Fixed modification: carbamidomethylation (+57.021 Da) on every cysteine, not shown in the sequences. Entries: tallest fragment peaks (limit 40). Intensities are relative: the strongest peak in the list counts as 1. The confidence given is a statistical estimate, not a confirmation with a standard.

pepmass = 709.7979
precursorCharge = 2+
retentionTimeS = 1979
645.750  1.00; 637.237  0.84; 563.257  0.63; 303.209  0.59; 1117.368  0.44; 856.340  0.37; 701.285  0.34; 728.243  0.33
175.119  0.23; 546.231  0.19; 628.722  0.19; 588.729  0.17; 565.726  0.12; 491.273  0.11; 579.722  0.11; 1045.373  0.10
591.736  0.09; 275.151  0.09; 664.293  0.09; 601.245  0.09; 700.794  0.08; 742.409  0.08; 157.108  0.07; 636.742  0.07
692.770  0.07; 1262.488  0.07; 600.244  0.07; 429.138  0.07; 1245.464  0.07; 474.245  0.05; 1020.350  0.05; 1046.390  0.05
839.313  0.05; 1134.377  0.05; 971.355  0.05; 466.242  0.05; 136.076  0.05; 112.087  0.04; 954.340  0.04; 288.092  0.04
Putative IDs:
  RYQDFHCENK with a sodium ion in place of a proton (+21.982 Da) (unlocalised) (prob. 0.90)
Protein match: Uncharacterized protein (CKM354_000434500, A0A9P3FBE7)
Position in protein: 63-72
Observed mass: 1417.581 Da
Peaks accounted for:
112.09 → immonium R-NH3
136.08 → immonium Y
546.23 → b4-NH3
563.26 → b4
579.72 → b8++
636.74 → b9++
700.79 → parent-H2O++
701.29 → parent-NH3++
839.31 → y6-NH3
856.34 → y6
954.34 → y7-NH3
971.36 → y7
1245.46 → y9-NH3
1262.49 → y9

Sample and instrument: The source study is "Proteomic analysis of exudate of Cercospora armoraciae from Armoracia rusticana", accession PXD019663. Species sampled: Cercospora armoraciae. The sample: material: hyphal exudate droplets; medium: potato dextrose agar; time: 20 days growth. Proteins were cut into peptides with trypsin. Note that the instrument was Orbitrap Fusion Lumos.